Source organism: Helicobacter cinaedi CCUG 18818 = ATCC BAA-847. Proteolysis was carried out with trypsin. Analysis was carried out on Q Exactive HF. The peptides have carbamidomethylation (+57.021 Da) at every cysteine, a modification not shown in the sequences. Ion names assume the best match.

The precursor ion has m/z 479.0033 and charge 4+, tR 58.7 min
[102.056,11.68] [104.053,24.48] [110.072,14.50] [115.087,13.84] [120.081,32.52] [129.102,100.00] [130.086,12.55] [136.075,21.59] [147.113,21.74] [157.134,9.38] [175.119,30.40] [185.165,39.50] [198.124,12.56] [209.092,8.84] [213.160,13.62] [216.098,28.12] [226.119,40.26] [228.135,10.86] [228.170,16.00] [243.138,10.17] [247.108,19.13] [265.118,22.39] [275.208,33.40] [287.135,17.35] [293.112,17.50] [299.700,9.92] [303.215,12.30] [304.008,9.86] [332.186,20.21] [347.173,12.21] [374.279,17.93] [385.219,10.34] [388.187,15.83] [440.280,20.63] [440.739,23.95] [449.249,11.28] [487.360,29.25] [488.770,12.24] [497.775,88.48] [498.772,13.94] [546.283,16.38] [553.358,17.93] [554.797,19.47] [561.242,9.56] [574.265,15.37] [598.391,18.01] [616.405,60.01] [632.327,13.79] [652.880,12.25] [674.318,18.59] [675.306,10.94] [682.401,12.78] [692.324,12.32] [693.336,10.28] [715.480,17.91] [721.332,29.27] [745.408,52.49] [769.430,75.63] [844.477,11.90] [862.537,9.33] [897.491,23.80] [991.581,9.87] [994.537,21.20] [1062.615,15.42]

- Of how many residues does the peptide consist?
  The peptide is 16 residues long.

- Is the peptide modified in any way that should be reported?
  No reportable modification.

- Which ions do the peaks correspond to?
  {"y1": 175.119, "y2": 303.215, "y4": 553.358, "y5": 682.401, "y6": 769.430, "y6(2+)": 385.219, "y7": 897.491, "y7(2+)": 449.249, "y8": 994.537, "y8(2+)": 497.775, "y8(3+)": 332.186, "y9(2+)": 554.797, "b2": 293.112, "b6": 692.324, "y7-NH3(2+)": 440.739, "y8-H2O(2+)": 488.770, "y9-NH3(2+)": 546.283, "b3-H2O": 388.187, "b6-H2O": 674.318, "a1": 102.056, "a2": 265.118, "int. PQ-CO": 198.124, "int. SQ": 216.098, "int. PQ": 226.119, "int. LN": 228.135, "int. SQA": 287.135, "immonium H": 110.072, "immonium Y": 136.075}

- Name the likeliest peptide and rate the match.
  EYISQALNPQSEIHKR - very strong, 99%
Probable second peptide in the scan: MNKAEFVELVKK, charge 3, m/z 479.27; its peaks: y1 147.113, y2 275.208, y3 374.279, y4 487.360, b5 574.265, y5 616.405, b6 721.332, y7 862.537, y8 991.581, y9 1062.615